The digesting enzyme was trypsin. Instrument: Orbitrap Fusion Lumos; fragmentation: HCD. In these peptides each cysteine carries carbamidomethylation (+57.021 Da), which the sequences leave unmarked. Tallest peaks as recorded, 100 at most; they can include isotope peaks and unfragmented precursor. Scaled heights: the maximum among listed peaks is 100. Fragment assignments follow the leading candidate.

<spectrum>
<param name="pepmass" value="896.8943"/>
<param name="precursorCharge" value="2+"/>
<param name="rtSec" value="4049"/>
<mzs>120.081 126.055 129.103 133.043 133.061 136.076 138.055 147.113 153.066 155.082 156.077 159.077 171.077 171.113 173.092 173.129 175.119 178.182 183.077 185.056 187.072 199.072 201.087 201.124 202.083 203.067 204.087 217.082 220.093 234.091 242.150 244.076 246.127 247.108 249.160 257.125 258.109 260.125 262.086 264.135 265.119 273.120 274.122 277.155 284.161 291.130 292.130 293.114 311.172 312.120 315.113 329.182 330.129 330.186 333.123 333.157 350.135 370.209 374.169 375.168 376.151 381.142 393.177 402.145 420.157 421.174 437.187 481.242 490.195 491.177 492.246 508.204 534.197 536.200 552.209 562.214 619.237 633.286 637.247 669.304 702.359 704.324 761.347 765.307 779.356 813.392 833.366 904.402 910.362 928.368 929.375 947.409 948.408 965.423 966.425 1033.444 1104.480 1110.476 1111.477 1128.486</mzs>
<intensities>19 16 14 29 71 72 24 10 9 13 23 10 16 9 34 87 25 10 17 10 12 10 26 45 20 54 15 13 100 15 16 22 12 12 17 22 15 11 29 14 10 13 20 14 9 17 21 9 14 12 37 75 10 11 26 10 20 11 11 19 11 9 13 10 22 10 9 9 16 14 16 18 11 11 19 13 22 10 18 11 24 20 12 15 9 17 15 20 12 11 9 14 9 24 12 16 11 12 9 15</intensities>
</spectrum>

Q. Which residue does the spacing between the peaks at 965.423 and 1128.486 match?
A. With a residue mass of 163.063, tyrosine (Y) matches the gap of 163.063.

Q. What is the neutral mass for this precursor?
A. That works out to 1791.774 Da: (m/z − 1.00728) × 2.

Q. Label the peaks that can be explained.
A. y2 at 220.093 | a2 at 173.129 | b3 at 329.182 | immonium Y at 136.076 | y1 at 133.061 | y2-NH3 at 203.067 | b2 at 201.124 | internal CTA-H2O at 315.113 | immonium C(cam) at 133.043 | internal CTA at 333.123 | b9 at 965.423 | internal CTAS at 420.157 | internal GEY at 350.135 | y2-H2O at 202.083 | internal ICT at 375.168 | y5 at 552.209 | internal QYTD at 508.204 | y3 at 291.130 | b4 at 492.246 | internal AGE at 258.109 | b10 at 1128.486 | b3-H2O at 311.172 | b9-H2O at 947.409 | internal QYT at 393.177 | y3-H2O at 273.120 | b7-H2O at 761.347 | b10-H2O at 1110.476 | b9+i at 966.425 | y4-H2O at 374.169 | b3+i at 330.186 | y5-H2O at 534.197 | internal TAS at 260.125 | internal AGEY at 421.174 | b10-H2O+i at 1111.477 | b9-H2O+i at 948.408 | internal YIC at 437.187 | b7 at 779.356

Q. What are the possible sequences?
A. SIQYTDAGEYICTASN, probability 99%

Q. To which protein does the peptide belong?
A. Neural cell adhesion molecule 1 (NCAM1, P13591, Homo sapiens), residues 384 to 399 (other genes whose proteins hold it: 1).